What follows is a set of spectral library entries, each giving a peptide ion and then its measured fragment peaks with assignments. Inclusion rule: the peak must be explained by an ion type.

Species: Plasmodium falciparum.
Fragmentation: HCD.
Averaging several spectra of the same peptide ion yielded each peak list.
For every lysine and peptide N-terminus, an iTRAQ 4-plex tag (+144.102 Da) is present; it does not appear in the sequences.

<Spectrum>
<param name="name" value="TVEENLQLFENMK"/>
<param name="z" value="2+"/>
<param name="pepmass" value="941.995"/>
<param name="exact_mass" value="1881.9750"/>
<mzs>145.108 216.098 218.162 226.083 228.134 244.094 246.157 291.215 317.231 345.226 422.257 446.274 474.269 536.300 603.312 647.329 665.343 717.354 802.445 812.413 830.441 925.495 932.990 933.488 958.499 1036.531 1053.554 1071.585 1166.638 1280.682 1409.725</mzs>
<intensities>53 6 25 7 11 9 45 100 7 24 33 10 41 37 34 7 25 47 9 31 28 25 8 20 19 14 14 8 10 7 8</intensities>
<ion>"tag ion" "internal EN-CO" "a1" "internal EN-H2O" "internal NL" "internal EN" "b1" "y1" "a2" "b2" "y2" "a3" "b3" "y3" "b4" "y4-H2O" "y4" "b5" "a6" "y5" "b6" "y6" "prec-H2O 2+" "prec-NH3 2+" "b7" "y7-NH3" "y7" "b8" "y8" "y9" "y10"</ion>
</Spectrum>
Reliability: 99%

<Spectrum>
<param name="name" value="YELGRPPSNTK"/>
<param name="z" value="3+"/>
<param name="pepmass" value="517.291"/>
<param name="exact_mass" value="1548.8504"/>
<mzs>136.076 145.109 280.179 291.216 308.174 327.216 345.701 382.216 392.265 394.227 409.223 437.217 456.259 489.281 500.789 506.311 522.309 550.304 557.331 593.341 607.325 612.849 621.853 690.391 746.400 787.448</mzs>
<intensities>24 54 6 100 9 5 6 11 20 22 3 12 5 4 10 7 2 7 23 9 3 4 24 13 9 24</intensities>
<ion>"immonium Y" "tag ion" "a1" "y1" "b1" "internal LGR" "y5 2+" "b5 2+" "y2" "y6 2+" "a2" "b2" "internal ELGR" "y3-NH3" "y8 2+" "y3" "a3" "b3" "y9 2+" "y4" "b4" "y10-H2O 2+" "y10 2+" "y5" "b5-NH3" "y6"</ion>
</Spectrum>
Reliability: 99%

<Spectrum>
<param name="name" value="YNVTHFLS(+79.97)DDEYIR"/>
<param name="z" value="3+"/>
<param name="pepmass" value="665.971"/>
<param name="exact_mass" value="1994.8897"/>
<mzs>102.055 110.072 136.076 145.108 175.120 308.174 371.195 380.200 422.218 451.268 453.736 493.292 521.286 580.311 604.324 622.334 633.315 638.805 659.816 660.313 695.339 724.337 759.394 810.365 879.388 992.472 1139.542</mzs>
<intensities>10 100 33 10 26 7 17 49 23 14 10 12 38 30 53 39 15 8 7 7 26 7 12 11 32 51 32</intensities>
<ion>"immonium E" "immonium H" "immonium Y" "tag ion" "y1" "b1" "b5-H2O 2+" "b5 2+" "b2" "y3" "b6 2+" "a3" "b3" "y4" "b4-H2O" "b4" "prec-H3PO4 3+" "y10-H3PO4 2+" "b10-H3PO4 2+" "b10-H3PO4 2+ M+1" "y5" "b11-H3PO4 2+" "b5" "y6" "y7-H3PO4" "y8-H3PO4" "y9-H3PO4"</ion>
</Spectrum>
Reliability: 99%

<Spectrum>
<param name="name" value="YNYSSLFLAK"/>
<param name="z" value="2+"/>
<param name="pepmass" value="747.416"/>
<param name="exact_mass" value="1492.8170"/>
<mzs>136.076 145.109 280.180 291.216 308.174 345.227 362.254 422.218 458.312 475.339 557.288 585.282 622.408 654.302 735.493 741.338 759.347 822.526 854.422 909.558 1186.665</mzs>
<intensities>31 58 8 100 18 10 49 18 8 24 16 13 21 7 8 12 8 9 12 16 9</intensities>
<ion>"immonium Y" "tag ion" "a1" "y1" "b1" "y2-NH3" "y2" "b2" "y3-NH3" "y3" "a3" "b3" "y4" "b4-H2O" "y5" "b5-H2O" "b5" "y6" "b6-H2O" "y7" "y9"</ion>
</Spectrum>
Reliability: 99%